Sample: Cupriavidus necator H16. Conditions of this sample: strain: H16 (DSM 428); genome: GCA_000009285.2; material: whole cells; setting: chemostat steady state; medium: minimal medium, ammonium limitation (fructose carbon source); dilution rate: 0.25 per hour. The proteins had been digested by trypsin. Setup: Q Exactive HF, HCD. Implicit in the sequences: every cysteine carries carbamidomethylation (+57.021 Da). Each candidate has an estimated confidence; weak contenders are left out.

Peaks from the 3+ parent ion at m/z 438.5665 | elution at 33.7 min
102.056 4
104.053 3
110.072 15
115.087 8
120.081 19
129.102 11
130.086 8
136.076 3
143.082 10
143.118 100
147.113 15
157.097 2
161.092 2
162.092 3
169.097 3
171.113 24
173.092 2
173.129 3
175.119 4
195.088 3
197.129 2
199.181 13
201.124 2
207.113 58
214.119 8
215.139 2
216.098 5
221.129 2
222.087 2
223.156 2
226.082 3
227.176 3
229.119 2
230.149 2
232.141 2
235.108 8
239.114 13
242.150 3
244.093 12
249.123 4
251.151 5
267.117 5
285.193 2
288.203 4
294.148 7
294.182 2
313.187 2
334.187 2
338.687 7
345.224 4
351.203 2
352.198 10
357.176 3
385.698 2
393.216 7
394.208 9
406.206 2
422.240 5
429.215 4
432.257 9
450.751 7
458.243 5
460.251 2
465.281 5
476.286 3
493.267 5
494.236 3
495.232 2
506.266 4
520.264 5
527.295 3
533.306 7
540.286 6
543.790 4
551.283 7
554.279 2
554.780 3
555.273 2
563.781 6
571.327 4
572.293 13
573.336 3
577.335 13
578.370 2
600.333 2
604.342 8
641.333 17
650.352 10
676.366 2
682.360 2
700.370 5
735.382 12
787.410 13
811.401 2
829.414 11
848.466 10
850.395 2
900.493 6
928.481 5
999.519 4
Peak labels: 147.113 y1 +K; 294.182 y2 +F; 351.203 y3 +G; 422.240 y4 +A; 551.283 y5 +E; 650.352 y6 +V; 787.410 y7 +H; 394.208 y7²⁺; 900.493 y8 +L; 450.751 y8²⁺; 572.293 y10²⁺ +NE; 171.113 b2 +GI; 129.102 y1-H2O; 130.086 y1-NH3; 385.698 y7-NH3²⁺; 506.266 y9-H2O²⁺; 563.781 y10-NH3²⁺; 143.118 a2; 357.176 int INE; 494.236 int NELH; 102.056 immonium E; 110.072 immonium H; 120.081 immonium F
Candidates, best first: {"GINELHVEAGFK": "99%"}
Elemental formula: C59H92N16O18; Theoretical neutral mass: 1312.6776 Da; Precursor mass error: +0.1 ppm; Intensity explained: 41%; Bonds covered: 9 of 11; Protein match: Riboflavin biosynthesis protein RibD (ribD, Q0K7U6); Species: Cupriavidus necator; Observed mass: 1312.678 Da
Probably mixed in: LITHIMATSGLR, charge 3, m/z 438.25; its peaks: 175.119 y1; 227.176 b2; 288.203 y2; 345.224 y3; 432.257 y4; 465.281 b4; 533.306 y5; 578.370 b5; 604.342 y6; 735.382 y7; 848.466 y8